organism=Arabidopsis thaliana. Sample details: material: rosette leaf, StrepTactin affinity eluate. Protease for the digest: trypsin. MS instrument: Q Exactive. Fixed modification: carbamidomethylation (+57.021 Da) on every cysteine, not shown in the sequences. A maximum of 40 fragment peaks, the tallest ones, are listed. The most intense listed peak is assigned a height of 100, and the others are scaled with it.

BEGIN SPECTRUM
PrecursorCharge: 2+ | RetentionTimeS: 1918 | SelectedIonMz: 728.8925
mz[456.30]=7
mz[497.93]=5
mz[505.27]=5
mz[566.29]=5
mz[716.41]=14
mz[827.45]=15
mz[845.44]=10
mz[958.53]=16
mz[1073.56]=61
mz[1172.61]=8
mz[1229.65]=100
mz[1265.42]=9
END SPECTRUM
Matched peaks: 456.30 y4 | 716.41 y6 | 845.44 y7 | 958.53 y8 | 1073.56 y9 | 1229.65 y11
Ranked matches:
1. VQGVDIT[Formyl]PYPIAR - 0.90
Modified residues: formylation on T7
Monoisotopic mass: 1455.7722 Da
Error: -1.2 ppm
Intensity explained: 81%
Backbone bonds with an ion: 6 of 12
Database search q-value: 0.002
Precursor neutral mass: 1455.770 Da